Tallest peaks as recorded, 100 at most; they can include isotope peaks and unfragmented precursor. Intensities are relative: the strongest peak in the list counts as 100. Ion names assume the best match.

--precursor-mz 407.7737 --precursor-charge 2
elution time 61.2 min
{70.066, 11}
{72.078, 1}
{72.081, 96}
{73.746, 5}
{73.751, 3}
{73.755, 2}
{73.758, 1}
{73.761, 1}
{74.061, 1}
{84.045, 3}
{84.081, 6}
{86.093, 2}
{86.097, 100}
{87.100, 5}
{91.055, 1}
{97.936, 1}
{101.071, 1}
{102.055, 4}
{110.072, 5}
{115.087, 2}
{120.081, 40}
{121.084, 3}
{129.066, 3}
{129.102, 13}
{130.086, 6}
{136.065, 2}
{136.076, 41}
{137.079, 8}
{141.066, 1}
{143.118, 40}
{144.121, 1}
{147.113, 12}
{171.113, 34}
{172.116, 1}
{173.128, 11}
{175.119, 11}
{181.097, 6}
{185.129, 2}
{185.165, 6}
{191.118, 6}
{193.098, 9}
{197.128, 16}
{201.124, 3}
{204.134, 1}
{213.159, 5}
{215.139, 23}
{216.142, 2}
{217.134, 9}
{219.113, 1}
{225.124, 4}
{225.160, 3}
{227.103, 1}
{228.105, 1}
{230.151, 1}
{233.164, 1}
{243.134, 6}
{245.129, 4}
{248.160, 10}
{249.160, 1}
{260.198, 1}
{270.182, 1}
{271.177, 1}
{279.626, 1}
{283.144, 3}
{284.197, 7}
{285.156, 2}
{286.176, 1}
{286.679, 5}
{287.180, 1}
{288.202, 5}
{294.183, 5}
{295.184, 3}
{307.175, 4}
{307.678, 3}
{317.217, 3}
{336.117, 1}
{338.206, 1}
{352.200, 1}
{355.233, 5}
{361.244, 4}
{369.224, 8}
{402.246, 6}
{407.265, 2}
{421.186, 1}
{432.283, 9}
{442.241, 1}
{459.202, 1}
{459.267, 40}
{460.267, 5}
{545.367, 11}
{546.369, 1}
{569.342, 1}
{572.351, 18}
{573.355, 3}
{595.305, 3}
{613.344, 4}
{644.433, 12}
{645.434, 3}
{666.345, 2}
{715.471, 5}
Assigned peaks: {"147.113": "y1 +K", "248.160": "y2 +T", "361.244": "y3 +L", "432.283": "y4 +A", "545.367": "y5 +I", "644.433": "y6 +V", "715.471": "y7 +A", "171.113": "b2 +VA", "270.182": "b3 +V", "129.102": "y1-H2O", "130.086": "y1-NH3", "230.151": "y2-H2O", "143.118": "a2", "185.129": "int(IA)", "185.165": "int(VI-CO)", "197.128": "int(LT-H2O)", "213.159": "int(VI)", "215.139": "int(LT)", "284.197": "int(AVI)", "286.176": "int(ALT)", "355.233": "int(AVIA)", "72.081": "V immonium", "74.061": "T immonium", "84.081": "K-NH3 immonium", "86.097": "L/I immonium", "87.100": "L/I immonium iso1", "144.121": "a2 iso1", "172.116": "b2 iso1", "216.142": "int(LT) iso1", "546.369": "y5 iso1", "645.434": "y6 iso1"}
Best match: VAVIALTK (0.99)
Mods: none
Mass error: +0.6 ppm
Matched intensity: 55%
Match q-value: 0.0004
Taxon: Nematostella vectensis
Measured neutral mass: 813.533 Da

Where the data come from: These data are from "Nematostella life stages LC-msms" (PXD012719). In terms of species, the sample is from Nematostella vectensis. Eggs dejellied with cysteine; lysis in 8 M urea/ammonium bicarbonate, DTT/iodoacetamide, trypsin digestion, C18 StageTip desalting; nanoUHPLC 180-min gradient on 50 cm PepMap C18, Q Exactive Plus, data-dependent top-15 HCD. The proteins were cleaved with trypsin. MS2 fragmentation method: HCD.